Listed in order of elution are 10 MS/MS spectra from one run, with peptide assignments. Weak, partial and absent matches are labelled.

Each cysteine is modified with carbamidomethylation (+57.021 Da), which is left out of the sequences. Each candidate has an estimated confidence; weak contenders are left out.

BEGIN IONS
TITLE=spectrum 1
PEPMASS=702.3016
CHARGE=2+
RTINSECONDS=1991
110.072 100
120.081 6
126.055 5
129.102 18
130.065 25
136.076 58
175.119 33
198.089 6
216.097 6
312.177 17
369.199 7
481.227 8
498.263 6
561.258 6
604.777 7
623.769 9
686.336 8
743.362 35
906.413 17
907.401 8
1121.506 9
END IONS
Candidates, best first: unassigned

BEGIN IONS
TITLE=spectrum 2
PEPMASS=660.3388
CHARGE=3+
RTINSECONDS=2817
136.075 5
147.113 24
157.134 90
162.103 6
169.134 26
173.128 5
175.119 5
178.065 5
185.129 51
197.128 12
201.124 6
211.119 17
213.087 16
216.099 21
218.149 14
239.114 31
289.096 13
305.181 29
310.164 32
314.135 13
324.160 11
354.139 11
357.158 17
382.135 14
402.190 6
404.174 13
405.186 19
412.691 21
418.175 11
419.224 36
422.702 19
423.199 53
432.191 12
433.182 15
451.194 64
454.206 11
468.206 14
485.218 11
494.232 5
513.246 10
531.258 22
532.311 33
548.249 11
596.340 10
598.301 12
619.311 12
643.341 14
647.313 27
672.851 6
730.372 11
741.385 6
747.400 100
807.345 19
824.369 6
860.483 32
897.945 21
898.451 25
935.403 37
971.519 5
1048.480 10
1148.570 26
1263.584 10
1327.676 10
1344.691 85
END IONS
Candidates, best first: none found

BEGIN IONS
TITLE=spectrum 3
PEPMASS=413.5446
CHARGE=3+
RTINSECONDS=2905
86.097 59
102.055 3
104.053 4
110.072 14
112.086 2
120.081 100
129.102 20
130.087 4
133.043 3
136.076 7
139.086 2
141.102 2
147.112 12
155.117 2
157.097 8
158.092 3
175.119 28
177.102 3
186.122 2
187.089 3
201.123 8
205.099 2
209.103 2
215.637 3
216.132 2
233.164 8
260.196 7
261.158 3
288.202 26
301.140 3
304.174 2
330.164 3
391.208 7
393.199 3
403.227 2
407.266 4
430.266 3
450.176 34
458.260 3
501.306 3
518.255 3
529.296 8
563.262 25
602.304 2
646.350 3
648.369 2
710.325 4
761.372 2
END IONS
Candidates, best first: unidentified

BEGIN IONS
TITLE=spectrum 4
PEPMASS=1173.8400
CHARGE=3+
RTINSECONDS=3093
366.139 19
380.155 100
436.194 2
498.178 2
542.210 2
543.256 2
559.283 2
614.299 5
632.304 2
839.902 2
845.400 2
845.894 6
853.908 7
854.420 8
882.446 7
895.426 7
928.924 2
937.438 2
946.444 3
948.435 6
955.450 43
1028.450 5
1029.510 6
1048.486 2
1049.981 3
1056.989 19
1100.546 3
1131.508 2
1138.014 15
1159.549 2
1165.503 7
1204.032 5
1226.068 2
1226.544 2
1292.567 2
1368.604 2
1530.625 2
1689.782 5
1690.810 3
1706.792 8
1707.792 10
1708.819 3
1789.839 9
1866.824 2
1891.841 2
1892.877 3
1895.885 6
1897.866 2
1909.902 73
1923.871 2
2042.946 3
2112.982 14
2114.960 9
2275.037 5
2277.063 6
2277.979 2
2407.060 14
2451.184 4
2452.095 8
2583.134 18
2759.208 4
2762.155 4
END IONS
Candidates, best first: not identified

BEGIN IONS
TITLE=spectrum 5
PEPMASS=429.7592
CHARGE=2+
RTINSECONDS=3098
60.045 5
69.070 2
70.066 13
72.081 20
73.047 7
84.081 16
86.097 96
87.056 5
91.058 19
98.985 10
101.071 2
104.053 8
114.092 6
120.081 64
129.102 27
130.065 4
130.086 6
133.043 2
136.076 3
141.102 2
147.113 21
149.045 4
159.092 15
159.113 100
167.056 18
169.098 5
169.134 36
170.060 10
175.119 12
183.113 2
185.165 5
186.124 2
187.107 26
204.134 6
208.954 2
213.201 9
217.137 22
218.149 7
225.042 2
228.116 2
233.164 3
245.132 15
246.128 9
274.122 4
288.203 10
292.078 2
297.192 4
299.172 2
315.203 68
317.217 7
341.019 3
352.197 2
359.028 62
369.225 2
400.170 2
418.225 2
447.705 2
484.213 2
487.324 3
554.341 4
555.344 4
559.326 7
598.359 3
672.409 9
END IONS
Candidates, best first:
1. SVLMIPAK, 75%
2. anything else, 25%
Labelled peaks:
- y1, 147.11
- y2, 218.15
- y3, 315.20
- y5, 559.33
- y6, 672.41
- b2, 187.11
- y1-H2O, 129.10
- y1-NH3, 130.09
- y3-H2O, 297.19
- b2-H2O, 169.10
- a1, 60.05
- a2, 159.11
- int(LM-CO), 217.14
- int(LM), 245.13
- immonium P, 70.07
- immonium V, 72.08
- immonium K-NH3, 84.08
- immonium L/I, 86.10
- immonium M, 104.05

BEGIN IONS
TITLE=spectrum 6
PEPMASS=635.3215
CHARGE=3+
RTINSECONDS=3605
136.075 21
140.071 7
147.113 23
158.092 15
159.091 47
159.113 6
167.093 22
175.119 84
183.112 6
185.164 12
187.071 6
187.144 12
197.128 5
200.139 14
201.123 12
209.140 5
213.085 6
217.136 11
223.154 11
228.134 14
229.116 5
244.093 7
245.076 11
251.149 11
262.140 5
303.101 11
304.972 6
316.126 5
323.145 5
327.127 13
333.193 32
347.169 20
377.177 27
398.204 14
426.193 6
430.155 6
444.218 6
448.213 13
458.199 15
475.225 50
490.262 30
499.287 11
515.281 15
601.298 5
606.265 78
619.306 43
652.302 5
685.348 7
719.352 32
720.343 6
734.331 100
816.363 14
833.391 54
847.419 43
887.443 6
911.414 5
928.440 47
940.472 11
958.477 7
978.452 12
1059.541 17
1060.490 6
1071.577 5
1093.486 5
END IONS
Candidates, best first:
1. ETNVKVESALNLMQGDR, 99%
Molecular formula: C78H134N24O29S
Calculated mass: 1902.9469 Da
Labelled peaks:
- y1, 175.12
- y3, 347.17
- y4, 475.23
- y5, 606.27
- y6, 719.35
- y7, 833.39
- b8, 887.44
- b9, 958.48
- b10, 1071.58
- y1-NH3, 158.09
- y4-NH3, 458.20
- y7-NH3, 816.36
- b2-H2O, 213.09
- b3-H2O, 327.13
- b4-H2O, 426.19
- b9-H2O, 940.47
Probable second peptide in the scan: KQELGEQDMIDELSDR [z=3] - y3 377.18, y4 490.26, b4 499.29, y5 619.31, b6 685.35, y6 734.33, y7 847.42, b8 928.44, y8 978.45, y9 1093.49

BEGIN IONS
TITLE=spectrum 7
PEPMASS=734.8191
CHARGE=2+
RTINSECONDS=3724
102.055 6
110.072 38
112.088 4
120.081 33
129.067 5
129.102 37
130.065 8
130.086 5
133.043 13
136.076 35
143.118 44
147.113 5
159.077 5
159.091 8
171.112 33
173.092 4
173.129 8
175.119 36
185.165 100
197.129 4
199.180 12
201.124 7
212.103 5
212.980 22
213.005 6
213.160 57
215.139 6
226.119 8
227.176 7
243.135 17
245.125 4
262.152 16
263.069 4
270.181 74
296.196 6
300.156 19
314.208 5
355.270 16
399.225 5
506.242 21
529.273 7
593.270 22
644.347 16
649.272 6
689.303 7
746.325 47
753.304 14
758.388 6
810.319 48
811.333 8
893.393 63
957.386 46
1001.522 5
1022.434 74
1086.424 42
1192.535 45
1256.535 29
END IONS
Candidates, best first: not identified
A peptide near this m/z would explain some peaks: LVGIEFGCSPM[Oxidation]SR [z=2] - y1 175.12, b2 213.16, y2 262.15, b3 270.18, y4 506.24, y5 593.27, y6 753.30, y7 810.32, y8 957.39, y11 1256.54

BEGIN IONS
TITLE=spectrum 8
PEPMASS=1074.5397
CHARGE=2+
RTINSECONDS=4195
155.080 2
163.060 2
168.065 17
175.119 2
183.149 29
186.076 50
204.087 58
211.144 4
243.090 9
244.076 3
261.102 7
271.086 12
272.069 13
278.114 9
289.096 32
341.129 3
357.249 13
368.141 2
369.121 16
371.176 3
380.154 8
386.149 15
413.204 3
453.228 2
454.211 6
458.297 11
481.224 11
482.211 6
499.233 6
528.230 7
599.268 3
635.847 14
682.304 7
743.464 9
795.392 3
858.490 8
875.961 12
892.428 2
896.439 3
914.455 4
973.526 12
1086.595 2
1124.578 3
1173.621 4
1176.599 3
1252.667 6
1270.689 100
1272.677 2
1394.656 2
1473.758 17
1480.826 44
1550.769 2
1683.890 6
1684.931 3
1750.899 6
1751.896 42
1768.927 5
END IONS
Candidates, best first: no peptide assigned

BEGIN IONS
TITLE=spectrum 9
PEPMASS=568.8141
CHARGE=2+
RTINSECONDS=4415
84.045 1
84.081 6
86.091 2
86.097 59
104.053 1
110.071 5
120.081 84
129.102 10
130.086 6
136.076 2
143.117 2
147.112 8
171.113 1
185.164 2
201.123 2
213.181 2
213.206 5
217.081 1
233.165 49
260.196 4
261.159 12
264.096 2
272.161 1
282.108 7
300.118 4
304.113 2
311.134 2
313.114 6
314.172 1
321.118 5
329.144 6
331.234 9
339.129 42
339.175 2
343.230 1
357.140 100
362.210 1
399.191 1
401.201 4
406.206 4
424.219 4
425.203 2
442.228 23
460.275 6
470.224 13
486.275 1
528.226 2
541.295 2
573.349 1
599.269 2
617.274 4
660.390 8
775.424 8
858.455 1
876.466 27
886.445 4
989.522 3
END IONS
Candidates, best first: no reliable match

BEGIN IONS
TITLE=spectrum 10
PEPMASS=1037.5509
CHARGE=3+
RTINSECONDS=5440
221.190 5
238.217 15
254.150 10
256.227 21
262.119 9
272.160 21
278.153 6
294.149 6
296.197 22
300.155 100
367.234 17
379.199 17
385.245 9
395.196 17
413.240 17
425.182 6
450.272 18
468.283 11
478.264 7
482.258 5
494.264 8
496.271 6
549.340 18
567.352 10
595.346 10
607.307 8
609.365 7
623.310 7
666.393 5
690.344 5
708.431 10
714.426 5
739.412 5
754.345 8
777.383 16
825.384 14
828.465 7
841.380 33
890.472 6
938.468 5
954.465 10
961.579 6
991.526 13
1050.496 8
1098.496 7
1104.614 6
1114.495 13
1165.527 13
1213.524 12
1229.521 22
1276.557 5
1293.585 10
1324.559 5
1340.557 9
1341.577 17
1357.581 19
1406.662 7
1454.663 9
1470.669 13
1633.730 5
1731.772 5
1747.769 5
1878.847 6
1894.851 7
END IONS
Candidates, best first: unknown

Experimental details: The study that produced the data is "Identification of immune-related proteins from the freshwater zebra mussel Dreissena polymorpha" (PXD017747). Sampled organism(s): Dreissena polymorpha. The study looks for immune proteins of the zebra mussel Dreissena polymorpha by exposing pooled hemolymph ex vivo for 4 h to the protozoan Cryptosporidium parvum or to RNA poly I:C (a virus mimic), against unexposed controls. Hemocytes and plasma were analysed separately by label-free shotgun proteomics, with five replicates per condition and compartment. Proteins were proteolysed with trypsin. The instrument was Q Exactive HF.